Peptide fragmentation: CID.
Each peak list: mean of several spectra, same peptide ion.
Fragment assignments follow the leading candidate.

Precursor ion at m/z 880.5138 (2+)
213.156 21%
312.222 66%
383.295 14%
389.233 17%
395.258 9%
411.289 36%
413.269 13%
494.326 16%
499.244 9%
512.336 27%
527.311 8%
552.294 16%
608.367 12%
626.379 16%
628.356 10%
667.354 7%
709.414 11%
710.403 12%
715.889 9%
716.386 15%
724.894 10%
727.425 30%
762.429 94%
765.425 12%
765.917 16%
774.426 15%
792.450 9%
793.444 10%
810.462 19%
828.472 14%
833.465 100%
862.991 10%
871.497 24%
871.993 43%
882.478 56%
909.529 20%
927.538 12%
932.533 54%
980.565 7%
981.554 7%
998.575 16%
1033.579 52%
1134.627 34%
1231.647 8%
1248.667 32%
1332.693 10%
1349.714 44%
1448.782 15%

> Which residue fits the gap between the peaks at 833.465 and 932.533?
With a residue mass of 99.068, valine (V) matches the gap of 99.068.

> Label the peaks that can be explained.
389.233 y3 +LEK, 552.294 y4 +Y, 762.429 y6 +PL, 833.465 y7 +A, 932.533 y8 +V, 1033.579 y9 +T, 1134.627 y10 +T, 1248.667 y11 +N, 1349.714 y12 +T, 1448.782 y13 +V, 724.894 y13++, 774.426 y14++ +V, 213.156 b2 +VL, 312.222 b3 +V, 411.289 b4 +V, 512.336 b5 +T, 626.379 b6 +N, 727.425 b7 +T, 828.472 b8 +T, 927.538 b9 +V, 998.575 b10 +A, 1231.647 y11-NH3, 1332.693 y12-NH3, 715.889 y13-H2O++, 716.386 y13-NH3++, 765.425 y14-H2O++, 765.917 y14-NH3++, 494.326 b5-H2O, 608.367 b6-H2O, 709.414 b7-H2O, 710.403 b7-NH3, 810.462 b8-H2O, 909.529 b9-H2O, 980.565 b10-H2O, 981.554 b10-NH3, 383.295 a4, 871.497 prec-H2O++, 871.993 prec-NH3++, 413.269 int(LVVT)

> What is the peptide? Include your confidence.
VLVVTNTTVAPLYLEK
Conf.: very strong

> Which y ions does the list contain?
y3, y4, y6, y7, y8, y9, y10, y11, y12, y13 and y14.